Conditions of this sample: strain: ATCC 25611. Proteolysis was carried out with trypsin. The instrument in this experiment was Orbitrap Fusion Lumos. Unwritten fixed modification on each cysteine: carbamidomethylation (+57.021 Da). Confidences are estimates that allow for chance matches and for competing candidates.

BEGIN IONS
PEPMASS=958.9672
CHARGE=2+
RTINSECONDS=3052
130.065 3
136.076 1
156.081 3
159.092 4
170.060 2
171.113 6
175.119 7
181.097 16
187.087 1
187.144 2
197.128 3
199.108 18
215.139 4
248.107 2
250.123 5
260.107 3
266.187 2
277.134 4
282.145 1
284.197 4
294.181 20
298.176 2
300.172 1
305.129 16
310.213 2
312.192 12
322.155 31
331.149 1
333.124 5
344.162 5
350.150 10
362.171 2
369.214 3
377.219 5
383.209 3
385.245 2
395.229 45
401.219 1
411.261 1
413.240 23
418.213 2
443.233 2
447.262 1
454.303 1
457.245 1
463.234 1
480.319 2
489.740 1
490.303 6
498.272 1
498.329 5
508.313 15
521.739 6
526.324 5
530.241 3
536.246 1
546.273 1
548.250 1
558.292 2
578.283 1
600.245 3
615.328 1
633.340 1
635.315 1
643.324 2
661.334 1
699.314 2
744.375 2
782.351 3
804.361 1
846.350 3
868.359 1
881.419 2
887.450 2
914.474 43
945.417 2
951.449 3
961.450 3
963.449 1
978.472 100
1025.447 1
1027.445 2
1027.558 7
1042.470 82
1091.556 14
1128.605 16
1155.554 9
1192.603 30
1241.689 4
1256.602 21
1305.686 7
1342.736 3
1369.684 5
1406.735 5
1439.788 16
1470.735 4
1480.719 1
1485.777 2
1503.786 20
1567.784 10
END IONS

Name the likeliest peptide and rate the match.
WYPTITIPVM[Oxidation]VYM[Oxidation]DR
Probability correct: 98%
Other possibilities: none

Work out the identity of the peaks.
immonium Y = 136.076, immonium W = 159.092, y1 = 175.119, int. PTI-H2O = 294.181, int. IPV = 310.213, int. PTI = 312.192, a2 = 322.155, int. PVM[Oxidation] = 344.162, b2 = 350.150, int. YPT = 362.171, int. TIPV = 411.261, int. PTIT = 413.240, int. PVM[Oxidation]V = 443.233, int. IPVM[Oxidation] = 457.245, y8-CH4SO++ = 489.740, y8++ = 521.739, int. PTITI = 526.324, b4-H2O = 530.241, y4-CH4SO = 536.246, b4 = 548.250, y9++ = 578.283, y4 = 600.245, a5 = 633.340, y5-CH4SO = 635.315, b5-H2O = 643.324, b5 = 661.334, y5 = 699.314, b6-H2O = 744.375, y6-CH4SO = 782.351, y6 = 846.350, y7-CH4SO = 881.419, y7 = 945.417, y8-CH4SO = 978.472, y8-NH3 = 1025.447, y8 = 1042.470, y9-CH4SO = 1091.556, y9 = 1155.554, y10-CH4SO = 1192.603, y10 = 1256.602, y11-CH4SO = 1305.686, y11 = 1369.684, y12-CH4SO = 1406.735, y12 = 1470.735, y13-CH4SO = 1503.786, y13 = 1567.784

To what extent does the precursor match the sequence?
The expected m/z is 958.9679, making the error -0.7 ppm.